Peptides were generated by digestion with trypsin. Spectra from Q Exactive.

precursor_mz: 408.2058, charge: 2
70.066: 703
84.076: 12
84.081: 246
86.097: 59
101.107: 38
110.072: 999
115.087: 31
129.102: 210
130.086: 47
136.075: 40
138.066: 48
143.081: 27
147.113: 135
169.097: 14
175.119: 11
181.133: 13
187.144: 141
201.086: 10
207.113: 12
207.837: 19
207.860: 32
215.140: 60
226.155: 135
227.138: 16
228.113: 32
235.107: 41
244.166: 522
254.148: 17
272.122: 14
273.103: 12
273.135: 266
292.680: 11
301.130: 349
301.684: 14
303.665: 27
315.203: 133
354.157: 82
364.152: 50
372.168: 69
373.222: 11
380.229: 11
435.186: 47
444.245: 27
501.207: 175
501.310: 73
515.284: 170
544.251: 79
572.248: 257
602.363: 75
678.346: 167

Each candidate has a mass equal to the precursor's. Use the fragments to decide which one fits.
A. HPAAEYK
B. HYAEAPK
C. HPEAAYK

B fits best. Number of matched b and y ions: 2 for A, 10 for B and 2 for C.

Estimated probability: 99%
Peak annotations: 110.072 [immonium H], 70.066 [immonium P], 244.166 [y2], 301.130 [b2], 273.135 [a2], 572.248 [b5], 84.081 [immonium K-17], 129.102 [y1-18], 501.207 [b4], 515.284 [y5], 678.346 [y6], 226.155 [y2-18], 147.113 [y1], 315.203 [y3], 354.157 [b3-18], 544.251 [a5], 372.168 [b3], 364.152 [internal-YAE], 130.086 [y1-17], 435.186 [internal-YAEA], 235.107 [internal-YA], 136.075 [immonium Y], 101.107 [immonium K], 444.245 [y4], 227.138 [y2-17], 169.097 [internal-AP], 207.113 [internal-YA-28], 201.086 [internal-AE]